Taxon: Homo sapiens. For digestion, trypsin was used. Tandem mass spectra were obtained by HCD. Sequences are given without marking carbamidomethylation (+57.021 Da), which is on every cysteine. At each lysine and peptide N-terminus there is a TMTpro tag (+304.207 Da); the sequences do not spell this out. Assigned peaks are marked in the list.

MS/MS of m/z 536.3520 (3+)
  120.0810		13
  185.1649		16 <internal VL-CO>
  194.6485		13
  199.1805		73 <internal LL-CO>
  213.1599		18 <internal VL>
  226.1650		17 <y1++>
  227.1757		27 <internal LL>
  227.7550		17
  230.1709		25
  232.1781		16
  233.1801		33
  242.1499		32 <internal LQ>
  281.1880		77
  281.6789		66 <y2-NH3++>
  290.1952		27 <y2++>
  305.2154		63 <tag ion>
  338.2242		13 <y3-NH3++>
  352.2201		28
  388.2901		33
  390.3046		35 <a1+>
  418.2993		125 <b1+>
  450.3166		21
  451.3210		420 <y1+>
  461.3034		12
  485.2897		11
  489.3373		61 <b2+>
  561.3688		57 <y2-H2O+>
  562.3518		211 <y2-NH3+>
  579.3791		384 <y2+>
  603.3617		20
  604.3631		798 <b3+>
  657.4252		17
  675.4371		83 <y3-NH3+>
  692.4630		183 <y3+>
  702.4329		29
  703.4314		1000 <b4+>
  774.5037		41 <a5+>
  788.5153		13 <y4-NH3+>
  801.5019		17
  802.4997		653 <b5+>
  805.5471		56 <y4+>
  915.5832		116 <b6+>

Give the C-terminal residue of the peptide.
Lysine (K).

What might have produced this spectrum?
IADVVLLQK
Confidence in the match: 99%

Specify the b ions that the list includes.
b1, b2, b3, b4, b5 and b6.

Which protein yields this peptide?
Inositol 1,4,5-trisphosphate-gated calcium channel ITPR3 (ITPR3, Q14573), residues 84 to 92.

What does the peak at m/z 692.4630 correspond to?
The signal at m/z 692.4630 corresponds to y3+, namely the last 3 residues (LQK), charge 1+.

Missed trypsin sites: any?
The peptide contains none.